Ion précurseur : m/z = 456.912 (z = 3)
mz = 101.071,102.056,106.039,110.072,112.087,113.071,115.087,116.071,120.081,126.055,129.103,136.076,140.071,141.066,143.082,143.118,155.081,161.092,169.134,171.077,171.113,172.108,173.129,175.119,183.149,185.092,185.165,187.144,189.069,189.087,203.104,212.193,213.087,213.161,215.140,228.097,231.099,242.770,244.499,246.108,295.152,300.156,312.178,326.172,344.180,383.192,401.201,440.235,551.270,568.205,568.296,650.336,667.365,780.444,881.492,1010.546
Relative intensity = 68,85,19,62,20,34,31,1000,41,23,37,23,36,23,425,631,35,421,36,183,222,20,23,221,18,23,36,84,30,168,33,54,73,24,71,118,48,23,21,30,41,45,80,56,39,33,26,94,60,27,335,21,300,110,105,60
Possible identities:
1. STGIETLVQQHR (confidence 99%)
Mods: none
Molecular formula: C57H97N19O20
Share of listed intensity explained: 66%
Cleavages seen: 10 of 11
Organism: Cupriavidus necator
Peaks accounted for:
- 143.12: int. GI-CO
- 161.09: a2
- 568.30: y4
- 667.37: y5
- 171.11: int. GI
- 175.12: y1
- 171.08: b2-H2O
- 189.09: b2
- 228.10: b3-H2O
- 780.44: y6
- 881.49: y7
- 440.24: y3
- 102.06: immonium E
- 187.14: int. TL-CO
- 312.18: y2
- 213.09: int. ET-H2O
- 215.14: int. TL
- 101.07: immonium Q
- 110.07: immonium H
- 551.27: y4-NH3
- 1010.55: y8
- 326.17: int. IET-H2O
- 231.10: int. ET
- 300.16: int. GIE
- 295.15: y2-NH3
- 344.18: int. IET
- 185.17: int. LV-CO
- 203.10: int. ET-CO
- 246.11: b3
- 401.20: int. TGIE
- 213.16: int. LV
- 650.34: y5-NH3
- 112.09: immonium R-NH3

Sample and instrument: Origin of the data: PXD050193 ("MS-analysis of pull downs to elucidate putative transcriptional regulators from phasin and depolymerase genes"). The specimen is from Cupriavidus necator H16. The sample: strain: Re2058/pCB113 (derived from H16); material: promoter pull-down eluate from crude protein extract; medium: mineral salts medium with canola oil and urea; treatment: promoter DNA pull-down. The digest was prepared with trypsin. Instrument used: Q Exactive HF. Fragments with a clear isotope pattern were recalculated as singly charged ions.